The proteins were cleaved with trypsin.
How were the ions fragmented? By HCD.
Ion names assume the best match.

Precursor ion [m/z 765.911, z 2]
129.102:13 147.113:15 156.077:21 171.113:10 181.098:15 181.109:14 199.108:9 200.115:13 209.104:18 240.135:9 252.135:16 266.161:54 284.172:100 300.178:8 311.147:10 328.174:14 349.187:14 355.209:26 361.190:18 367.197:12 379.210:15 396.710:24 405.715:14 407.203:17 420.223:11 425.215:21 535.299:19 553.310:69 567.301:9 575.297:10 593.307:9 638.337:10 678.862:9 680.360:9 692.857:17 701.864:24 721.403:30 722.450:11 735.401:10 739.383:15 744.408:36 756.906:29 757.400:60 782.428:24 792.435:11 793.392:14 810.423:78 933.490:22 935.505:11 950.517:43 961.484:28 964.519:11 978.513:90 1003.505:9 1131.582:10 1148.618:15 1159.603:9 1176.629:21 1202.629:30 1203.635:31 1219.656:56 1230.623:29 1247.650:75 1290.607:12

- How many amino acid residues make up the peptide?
  The peptide is 16 residues long.

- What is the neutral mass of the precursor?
  The m/z less the proton mass (1.00728), all multiplied by 2, is 1529.807 Da.

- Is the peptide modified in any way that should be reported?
  Yes. To report: carbamylation on the N-terminus.

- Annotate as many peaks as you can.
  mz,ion
147.113,y1
284.172,y2
355.209,y3
553.310,y5
721.403,y7
792.435,y8
964.519,y10
200.115,b1
328.174,b3
567.301,b6
638.337,b7
739.383,b8
810.423,b9
405.715,b9^2
978.513,b11
1247.650,b14
692.857,b15^2
129.102,y1-18
266.161,y2-18
535.299,y5-18
311.147,b3-17
361.190,b8-18^2
793.392,b9-17
396.710,b9-18^2
961.484,b11-17
1230.623,b14-17
300.178,a3
782.428,a9
950.517,a11
1219.656,a14
756.906,parent-18^2
757.400,parent-17^2
171.113,int. PT-28
181.098,int. PT-18
181.109,int. AH-28
199.108,int. PT
209.104,int. AH
240.135,int. APA
367.197,int. PAPT
407.203,int. PTAH
575.297,int. PAPTAH

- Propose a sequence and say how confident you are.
  (+43.01)-RGAPAAATAPAPTAHK, probability 99%

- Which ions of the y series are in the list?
  y1, y2, y3, y5, y7, y8 and y10.

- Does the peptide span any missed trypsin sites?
  1, on the C-terminal side of R1.

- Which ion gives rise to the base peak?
  The m/z 284.172 peak is y2, meaning the last 2 residues (HK), charge 1+.

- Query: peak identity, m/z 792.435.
  Peak at m/z 792.435, assigned y8: the last 8 residues (APAPTAHK), charge 1+.